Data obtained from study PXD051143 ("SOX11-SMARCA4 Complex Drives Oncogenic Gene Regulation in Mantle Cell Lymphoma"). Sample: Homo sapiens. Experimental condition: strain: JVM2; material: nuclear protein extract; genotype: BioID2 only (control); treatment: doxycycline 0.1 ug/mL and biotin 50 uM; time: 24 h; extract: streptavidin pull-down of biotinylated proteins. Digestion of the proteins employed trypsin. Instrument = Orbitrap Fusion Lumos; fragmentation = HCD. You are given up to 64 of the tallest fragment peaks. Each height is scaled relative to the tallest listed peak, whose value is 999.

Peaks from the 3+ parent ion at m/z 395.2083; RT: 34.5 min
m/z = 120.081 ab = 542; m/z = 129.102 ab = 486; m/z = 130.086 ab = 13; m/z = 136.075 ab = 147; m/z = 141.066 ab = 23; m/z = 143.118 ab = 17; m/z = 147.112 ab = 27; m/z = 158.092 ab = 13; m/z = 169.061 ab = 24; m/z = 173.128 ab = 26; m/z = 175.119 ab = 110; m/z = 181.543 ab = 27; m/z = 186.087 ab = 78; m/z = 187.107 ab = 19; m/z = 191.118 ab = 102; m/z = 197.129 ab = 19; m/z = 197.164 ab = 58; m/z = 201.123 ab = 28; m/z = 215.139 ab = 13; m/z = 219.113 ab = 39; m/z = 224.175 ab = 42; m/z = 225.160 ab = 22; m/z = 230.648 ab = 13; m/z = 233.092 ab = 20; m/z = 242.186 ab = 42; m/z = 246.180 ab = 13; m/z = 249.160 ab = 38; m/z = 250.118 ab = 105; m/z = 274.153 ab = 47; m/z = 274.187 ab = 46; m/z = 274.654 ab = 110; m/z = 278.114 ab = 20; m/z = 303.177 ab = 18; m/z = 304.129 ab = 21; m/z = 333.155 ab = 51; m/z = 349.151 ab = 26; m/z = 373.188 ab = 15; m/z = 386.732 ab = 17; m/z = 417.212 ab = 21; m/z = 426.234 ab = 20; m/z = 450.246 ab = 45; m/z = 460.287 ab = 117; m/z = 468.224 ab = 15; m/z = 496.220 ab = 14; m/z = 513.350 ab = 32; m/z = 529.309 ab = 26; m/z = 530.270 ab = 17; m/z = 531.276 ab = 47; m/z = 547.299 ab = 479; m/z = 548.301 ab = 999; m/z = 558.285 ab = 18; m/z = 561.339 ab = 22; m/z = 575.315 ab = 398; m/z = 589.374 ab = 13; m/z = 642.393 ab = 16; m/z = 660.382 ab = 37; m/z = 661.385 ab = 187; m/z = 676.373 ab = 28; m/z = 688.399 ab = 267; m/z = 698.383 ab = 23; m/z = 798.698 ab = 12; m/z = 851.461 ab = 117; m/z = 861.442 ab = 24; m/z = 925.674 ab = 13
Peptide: FANYIDK[Carboxymethyl]VR (0.75); none of these (0.25)
Peak assignments: 175.119 -> y(1), 274.187 -> y(2), 460.287 -> y(3), 230.648 -> y(3)²⁺, 575.315 -> y(4), 688.399 -> y(5), 851.461 -> y(6), 426.234 -> y(6)²⁺, 219.113 -> b(2), 333.155 -> b(3), 496.220 -> b(4), 158.092 -> y(1)-NH3, 558.285 -> y(4)-NH3, 191.118 -> a(2), 468.224 -> a(4), 349.151 -> internal ANY, 120.081 -> imm. F, 136.075 -> imm. Y